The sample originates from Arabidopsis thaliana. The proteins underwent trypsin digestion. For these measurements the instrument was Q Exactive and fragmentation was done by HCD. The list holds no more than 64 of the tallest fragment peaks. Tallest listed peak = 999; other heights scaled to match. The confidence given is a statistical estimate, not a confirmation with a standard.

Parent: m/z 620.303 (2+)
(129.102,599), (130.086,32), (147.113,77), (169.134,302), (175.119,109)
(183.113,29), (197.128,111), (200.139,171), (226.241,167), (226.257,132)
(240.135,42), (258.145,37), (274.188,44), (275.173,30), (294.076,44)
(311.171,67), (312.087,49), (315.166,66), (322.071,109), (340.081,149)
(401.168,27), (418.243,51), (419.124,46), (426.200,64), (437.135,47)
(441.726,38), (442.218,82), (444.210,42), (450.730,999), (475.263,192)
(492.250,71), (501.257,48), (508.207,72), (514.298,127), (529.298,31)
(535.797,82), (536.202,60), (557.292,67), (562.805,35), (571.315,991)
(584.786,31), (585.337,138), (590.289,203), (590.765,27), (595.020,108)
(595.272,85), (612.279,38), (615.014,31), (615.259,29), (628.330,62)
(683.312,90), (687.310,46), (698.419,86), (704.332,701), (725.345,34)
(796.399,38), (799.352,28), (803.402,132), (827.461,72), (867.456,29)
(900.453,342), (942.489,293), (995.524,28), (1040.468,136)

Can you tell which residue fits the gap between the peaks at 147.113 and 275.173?
Difference 128.060, in line with glutamine (Q) (residue mass 128.059).

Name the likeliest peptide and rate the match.
AKDELAGS[+79.9663]IQK, confident

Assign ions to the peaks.
y1-18 129.102, y1-17 130.086, y1 147.113, b2-17 183.113, b2 200.139, y2-17 258.145, y2 275.173, b3 315.166, b4-18 426.200, b4 444.210, y5-98 514.298, a5 529.298, y10-98^2 535.797, b5 557.292, precursor-98^2 571.315, y10^2 584.786, y6-98 585.337, y5 612.279, b6 628.330, y6 683.312, y7-98 698.419, y7 796.399, y8-98 827.461, b9-98 867.456, y9-98 942.489, b10-98 995.524, y9 1040.468

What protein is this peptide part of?
Malate dehydrogenase 2, peroxisomal (PMDH2, Q9ZP05), residues 337 to 347 (other genes whose proteins hold it: 1).

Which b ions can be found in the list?
b2, b3, b4, b5 and b6.

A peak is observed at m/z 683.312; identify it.
The peak at m/z 683.312 is assigned to y6, which represents the last 6 residues (AGSIQK), charge 1+.

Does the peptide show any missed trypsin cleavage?
1, C-terminal to K2.